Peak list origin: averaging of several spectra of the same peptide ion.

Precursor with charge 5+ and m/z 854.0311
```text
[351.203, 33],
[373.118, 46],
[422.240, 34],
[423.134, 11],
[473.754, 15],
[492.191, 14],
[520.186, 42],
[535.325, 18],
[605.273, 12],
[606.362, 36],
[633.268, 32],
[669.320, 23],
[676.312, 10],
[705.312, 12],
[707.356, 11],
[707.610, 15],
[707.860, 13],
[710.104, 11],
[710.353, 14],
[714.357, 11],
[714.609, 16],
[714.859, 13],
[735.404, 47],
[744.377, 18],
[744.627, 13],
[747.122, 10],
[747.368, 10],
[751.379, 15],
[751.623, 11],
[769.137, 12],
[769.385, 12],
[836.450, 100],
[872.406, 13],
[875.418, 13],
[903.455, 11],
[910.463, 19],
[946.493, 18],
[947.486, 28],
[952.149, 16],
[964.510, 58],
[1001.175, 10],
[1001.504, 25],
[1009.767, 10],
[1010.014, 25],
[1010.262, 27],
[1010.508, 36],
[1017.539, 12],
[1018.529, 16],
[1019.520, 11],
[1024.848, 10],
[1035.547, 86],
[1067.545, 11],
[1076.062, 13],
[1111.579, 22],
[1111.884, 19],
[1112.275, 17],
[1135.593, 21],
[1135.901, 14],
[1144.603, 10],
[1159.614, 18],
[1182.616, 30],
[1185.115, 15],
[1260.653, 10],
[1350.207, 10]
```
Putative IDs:
- MVPC[Carbamidomethyl]DFIAPAITHNPLSDHHQKLLSNFFAQTEALAFGK (confidence 90%)
Modifications: carbamidomethylation on C4; Elemental formula: C194H293N51O54S2; Backbone bonds with an ion: 11 of 37; Protein: Glucose-6-phosphate isomerase (pgi, P0A6T1); Stretches of unproven order: M1-A8, P9-N14, P15-F27, F36-K38
Peak identities:
```text
[351.203, 33] [y3],
[373.118, 46] [int PC[Carbamidomethyl]D],
[422.240, 34] [y4],
[423.134, 11] [int C[Carbamidomethyl]DF],
[473.754, 15] [y9-H2O 2+],
[492.191, 14] [?],
[520.186, 42] [int PC[Carbamidomethyl]DF],
[535.325, 18] [y5],
[605.273, 12] [?],
[606.362, 36] [y6],
[633.268, 32] [int PC[Carbamidomethyl]DFI],
[669.320, 23] [?],
[676.312, 10] [?],
[705.312, 12] [?],
[707.356, 11] [?],
[707.610, 15] [?],
[707.860, 13] [?],
[710.104, 11] [?],
[710.353, 14] [?],
[714.357, 11] [?],
[714.609, 16] [?],
[714.859, 13] [?],
[735.404, 47] [y7],
[744.377, 18] [?],
[744.627, 13] [?],
[747.122, 10] [?],
[747.368, 10] [?],
[751.379, 15] [?],
[751.623, 11] [?],
[769.137, 12] [?],
[769.385, 12] [?],
[836.450, 100] [y8],
[872.406, 13] [?],
[875.418, 13] [?],
[903.455, 11] [?],
[910.463, 19] [?],
[946.493, 18] [y9-H2O],
[947.486, 28] [y9-NH3],
[952.149, 16] [?],
[964.510, 58] [y9],
[1001.175, 10] [?],
[1001.504, 25] [?],
[1009.767, 10] [?],
[1010.014, 25] [?],
[1010.262, 27] [?],
[1010.508, 36] [?],
[1017.539, 12] [y10-H2O],
[1018.529, 16] [y10-NH3],
[1019.520, 11] [y10-NH3 iso1],
[1024.848, 10] [?],
[1035.547, 86] [y10],
[1067.545, 11] [?],
[1076.062, 13] [?],
[1111.579, 22] [y30 3+],
[1111.884, 19] [?],
[1112.275, 17] [?],
[1135.593, 21] [y20-NH3 2+],
[1135.901, 14] [?],
[1144.603, 10] [?],
[1159.614, 18] [?],
[1182.616, 30] [y11],
[1185.115, 15] [?],
[1260.653, 10] [?],
[1350.207, 10] [y24 2+]
```

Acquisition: Sample species: Escherichia coli. Fragmented using HCD.